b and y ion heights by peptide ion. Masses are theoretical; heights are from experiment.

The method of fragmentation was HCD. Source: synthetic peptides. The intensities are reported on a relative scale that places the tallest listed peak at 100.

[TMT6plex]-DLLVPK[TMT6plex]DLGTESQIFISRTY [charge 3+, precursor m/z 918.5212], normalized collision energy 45
182.0812	4	y1
283.1288	6	y2
345.1971	100	b1
439.2299	3	y3
458.2812	86	b2
526.2620	6	y4
562.8758	5	b6++
571.3653	87	b3
620.3893	25	b7++
639.3461	5	y5
670.4337	37	b4
676.9313	3	b8++
705.4421	3	b9++
755.9659	4	b10++
786.4145	8	y6
820.4872	6	b11++
864.0032	4	b12++
899.4985	3	y7
928.0325	6	b13++
1027.5571	2	y8
1042.5649	5	y16++
1114.5891	9	y9
1243.6317	3	y10
1344.6794	2	y11
1401.7009	5	y12
1514.7849	7	y13
1629.8119	2	y14

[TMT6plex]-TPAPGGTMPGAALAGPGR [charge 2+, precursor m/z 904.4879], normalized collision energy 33
175.1190	8	y1
329.1932	2	y3
331.2179	100	b1
386.2146	8	y4
428.2707	2	b2
433.7458	2	y10++
457.2518	5	y5
499.3078	38	b3
570.3358	4	y6
641.3729	4	y7
653.3820	2	b5
655.3377	38	y15++
690.8563	5	y16++
710.4034	3	b6
739.3826	16	y17++
769.4315	2	y9
811.4511	6	b7
866.4843	40	y10
942.4916	14	b8
1098.5724	6	y12
1155.5939	3	y13
1167.6029	3	b11
1212.6154	4	y14
1238.6400	3	b12
1309.6681	34	y15
1380.7052	5	y16
1477.7581	54	y17
1479.7827	2	b15

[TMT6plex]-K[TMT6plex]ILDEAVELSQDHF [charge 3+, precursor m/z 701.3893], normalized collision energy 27
166.0863	10	y1
294.2177	3	b1++
303.1452	57	y2
350.7597	10	b2++
407.3018	18	b3++
418.1721	18	y3
464.8152	70	b4++
529.3365	21	b5++
564.8551	30	b6++
614.3893	34	b7++
633.2627	10	y5
678.9106	80	b8++
735.4526	36	b9++
746.3468	12	y6
778.9686	19	b10++
842.9979	9	b11++
875.3893	9	y7
900.5114	100	b12++
1045.4949	4	y9
1174.5375	13	y10

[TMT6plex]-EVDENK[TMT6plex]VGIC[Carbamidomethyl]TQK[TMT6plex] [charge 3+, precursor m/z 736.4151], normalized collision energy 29
359.2128	75	b1
376.2757	63	y1
458.2812	25	b2
504.3343	24	y2
573.3082	100	b3
587.3294	47	b6++
605.3820	33	y3
636.8636	33	b7++
665.3744	51	b8++
696.4259	11	y8++
702.3508	27	b4
721.9164	18	b9++
753.4473	18	y9++
765.4127	60	y4
801.9317	14	b10++
816.3937	22	b5
817.9686	32	y10++
852.4556	5	b11++
875.4821	14	y11++
878.4967	20	y5
916.4849	11	b12++
925.0163	20	y12++
935.5182	90	y6
1034.5865	27	y7
1173.6516	9	b6
1272.7200	7	b7
1329.7415	5	b8
1442.8256	4	b9

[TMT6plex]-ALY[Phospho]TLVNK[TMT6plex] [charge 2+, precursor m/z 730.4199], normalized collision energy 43
301.2073	100	b1
376.2757	44	y1
414.2914	53	b2
490.3187	54	y2
589.3871	27	y3
657.3210	25	b3
702.4711	13	y4
758.3687	23	b4
803.5188	13	y5
871.4528	19	b5
970.5212	8	b6
1046.5485	3	y6
1084.5641	5	b7
1159.6326	3	y7

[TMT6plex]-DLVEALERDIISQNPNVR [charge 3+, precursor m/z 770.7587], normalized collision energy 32
175.1190	50	y1
635.8456	100	b9++
686.3922	50	b4
757.4293	50	b5
812.9419	100	y14++
814.4166	50	y7
913.4965	50	b14++
927.5007	50	y8

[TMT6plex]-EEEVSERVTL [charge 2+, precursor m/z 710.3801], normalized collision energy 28
132.1019	6	y1
233.1496	37	y2
359.2128	45	b1
488.2554	30	b2
488.3191	42	y4
544.7747	100	b7++
594.3089	41	b8++
617.2980	48	b3
644.8328	79	b9++
704.3937	17	y6
716.3664	56	b4
932.4410	32	b6
1061.5474	20	y9

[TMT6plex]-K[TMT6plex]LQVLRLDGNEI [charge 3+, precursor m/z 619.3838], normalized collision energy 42
132.1019	21	y1
294.2177	51	b1++
350.7597	37	b2++
414.7890	100	b3++
464.3232	90	b4++
520.8652	62	b5++
587.4281	24	b1
598.9158	15	b6++
655.4578	5	b7++
712.9713	24	b8++
741.4821	11	b9++
798.5035	27	b10++
816.4210	9	y7
828.5707	9	b3
929.5051	7	y8
1028.5735	13	y9
1040.7233	5	b5
1156.6321	14	y10
1269.7162	14	y11

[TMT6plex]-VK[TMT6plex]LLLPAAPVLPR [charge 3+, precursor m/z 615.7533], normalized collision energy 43
175.1190	10	y1
272.1717	19	y2
291.1921	5	y5++
329.2386	11	b1
343.7519	41	b2++
385.2558	7	y3
400.2939	95	b3++
410.7556	3	y8++
456.8360	100	b4++
484.3242	5	y4
513.3780	57	b5++
561.9044	5	b6++
581.3770	32	y5
597.4229	25	b7++
632.9415	22	b8++
652.4141	13	y6
686.4965	11	b2
723.4512	15	y7
759.0107	4	y12++
799.5806	10	b3
820.5040	71	y8
912.6647	11	b4
933.5880	13	y9
1025.7487	6	b5
1046.6721	5	y10
1159.7561	3	y11
1193.8386	1	b7
1361.9285	1	b9

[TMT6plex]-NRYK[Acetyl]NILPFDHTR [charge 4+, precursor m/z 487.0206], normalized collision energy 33
175.1190	8	y1
207.1164	8	y3++
264.6299	3	y4++
276.1666	8	y2
316.5135	4	b5+++
332.1924	1	b3++
386.6905	15	y6++
413.2256	35	y3
417.2452	5	b4++
443.2325	1	y7++
474.2667	100	b5++
528.2525	26	y4
530.8087	87	b6++
587.3507	33	b7++
663.3776	2	b3
675.3209	18	y5
766.9248	3	b10++
772.3737	48	y6
947.5260	3	b5
1060.6101	2	b6

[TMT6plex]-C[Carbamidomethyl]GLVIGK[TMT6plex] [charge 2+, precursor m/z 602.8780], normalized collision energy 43
376.2757	35	y1
390.2009	50	b1
433.2972	91	y2
447.2223	59	b2
546.3813	55	y3
560.3064	100	b3
645.4497	22	y4
659.3748	66	b4
758.5338	4	y5
772.4589	19	b5
815.5552	13	y6
829.4803	4	b6

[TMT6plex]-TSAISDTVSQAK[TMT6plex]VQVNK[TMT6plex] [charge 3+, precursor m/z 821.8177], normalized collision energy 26
331.2179	50	b1
376.2757	83	y1
418.2499	42	b2
489.2870	83	b3
490.3187	83	y2
587.3896	25	y6++
589.3871	58	y3
602.3711	67	b4
622.9082	33	y7++
686.9374	25	y8++
689.4031	25	b5
717.4457	75	y4
730.4535	50	y9++
779.9877	17	y10++
804.4301	100	b6
824.4695	100	b12++
830.5115	83	y11++
874.0037	42	b13++
888.0250	25	y12++
905.4777	42	b7
931.5410	58	y13++
938.0330	42	b14++
987.5672	33	b15++
988.0831	58	y14++
1004.5461	42	b8
1023.6016	8	y15++
1044.5887	25	b16++
1067.1177	33	y16++
1091.5781	25	b9
1173.7720	25	y6
1219.6367	17	b10
1244.8091	25	y7
1290.6738	17	b11
1372.8677	8	y8
1459.8997	17	y9